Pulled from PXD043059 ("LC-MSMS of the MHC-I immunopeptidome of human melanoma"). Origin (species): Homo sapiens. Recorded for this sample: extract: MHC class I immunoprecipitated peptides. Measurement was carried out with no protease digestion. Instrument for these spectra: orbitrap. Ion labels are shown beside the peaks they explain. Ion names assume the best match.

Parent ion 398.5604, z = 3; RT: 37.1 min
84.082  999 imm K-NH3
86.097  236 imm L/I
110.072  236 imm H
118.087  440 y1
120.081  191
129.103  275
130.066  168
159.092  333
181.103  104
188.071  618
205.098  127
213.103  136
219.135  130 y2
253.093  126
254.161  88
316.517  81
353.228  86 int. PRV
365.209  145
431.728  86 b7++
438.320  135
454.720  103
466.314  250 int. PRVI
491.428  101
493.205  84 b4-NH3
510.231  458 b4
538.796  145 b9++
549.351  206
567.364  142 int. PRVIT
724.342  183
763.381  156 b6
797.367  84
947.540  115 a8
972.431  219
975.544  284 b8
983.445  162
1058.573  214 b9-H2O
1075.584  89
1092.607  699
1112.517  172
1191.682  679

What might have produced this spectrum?
KEHDPRVITV
Est. probability: 99%
Alternative assignments: -

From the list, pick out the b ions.
b4, b6, b7, b8 and b9.

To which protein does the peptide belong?
Dehydrogenase/reductase SDR family member 12 (DHRS12, A0PJE2), residues 164 to 173.